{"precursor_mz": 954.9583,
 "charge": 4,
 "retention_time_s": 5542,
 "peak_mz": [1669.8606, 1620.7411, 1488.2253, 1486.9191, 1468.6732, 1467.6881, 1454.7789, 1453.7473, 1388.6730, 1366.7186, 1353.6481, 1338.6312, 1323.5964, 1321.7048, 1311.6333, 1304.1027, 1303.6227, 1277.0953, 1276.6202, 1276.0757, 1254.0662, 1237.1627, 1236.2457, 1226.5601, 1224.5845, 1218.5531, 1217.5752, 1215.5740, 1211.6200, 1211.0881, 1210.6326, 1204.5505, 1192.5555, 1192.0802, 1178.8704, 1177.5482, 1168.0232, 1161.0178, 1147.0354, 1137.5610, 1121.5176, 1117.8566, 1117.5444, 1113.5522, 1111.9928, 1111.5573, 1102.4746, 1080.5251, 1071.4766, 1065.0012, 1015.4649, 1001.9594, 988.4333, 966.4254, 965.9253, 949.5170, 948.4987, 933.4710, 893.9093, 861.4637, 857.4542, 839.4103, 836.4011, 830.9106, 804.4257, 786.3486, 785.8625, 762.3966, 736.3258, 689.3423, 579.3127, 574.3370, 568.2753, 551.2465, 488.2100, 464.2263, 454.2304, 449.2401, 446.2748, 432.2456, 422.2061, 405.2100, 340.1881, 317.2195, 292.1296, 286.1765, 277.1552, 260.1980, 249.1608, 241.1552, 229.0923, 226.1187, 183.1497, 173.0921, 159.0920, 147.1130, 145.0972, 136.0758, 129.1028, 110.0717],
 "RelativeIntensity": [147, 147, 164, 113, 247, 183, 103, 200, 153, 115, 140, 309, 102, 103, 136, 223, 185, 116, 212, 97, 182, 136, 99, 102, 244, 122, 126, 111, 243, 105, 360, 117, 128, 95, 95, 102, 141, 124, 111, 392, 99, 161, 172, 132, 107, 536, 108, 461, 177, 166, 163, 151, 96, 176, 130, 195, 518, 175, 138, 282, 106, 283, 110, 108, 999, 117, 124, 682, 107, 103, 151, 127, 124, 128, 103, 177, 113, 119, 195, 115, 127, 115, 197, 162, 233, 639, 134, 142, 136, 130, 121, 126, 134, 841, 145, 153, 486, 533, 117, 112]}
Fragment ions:
* 110.07 = imm H
* 129.10 = y1-H2O
* 136.08 = imm Y
* 145.10 = a2
* 147.11 = y1
* 159.09 = imm W
* 173.09 = b2
* 260.20 = y2
* 286.18 = b3
* 446.27 = y3
* 449.24 = b4
* 464.23 = THPQ internal
* 574.34 = y4
* 689.34 = y18+++
* 762.40 = y6
* 839.41 = b15-NH3++
* 861.46 = y7
* 948.50 = y8
* 1111.56 = y9
* 1121.52 = b10-NH3
* 1192.08 = y21++
* 1210.63 = y10
* 1215.57 = y32+++
* 1304.10 = b24++
* 1353.65 = b25++
* 1366.72 = y12
* 1388.67 = y25++
* 1453.75 = y13
* 1620.74 = y29++
Possible sequences: {"TAIYQPQ[+0.9840]THPQPAPYGHC[+57.0215]VTDSGVVYSVGMQWLK": "outside chance", "TAIYQ[+0.9840]PQTHPQPAPYGHC[+57.0215]VTDSGVVYSVGMQWLK": "outside chance", "TAIYQPQTHPQPAPYGHC[+57.0215]VTDSGVVYSVGMQWLK with an M+1 precursor": "outside chance", "TAIYQPQTHPQ[+0.9840]PAPYGHC[+57.0215]VTDSGVVYSVGMQWLK": "outside chance"}
Neutral mass: 3815.804 Da

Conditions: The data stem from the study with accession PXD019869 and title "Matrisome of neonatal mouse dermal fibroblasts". Source organism: Mus musculus. Sample details: material: extracellular matrix deposited by neonatal dermal fibroblasts; genotype: wild type; extract: decellularized matrix, urea solubilized, deglycosylated, Lys-C/trypsin digest. Proteolysis was carried out with trypsin. Spectrometer: LTQ Orbitrap Velos.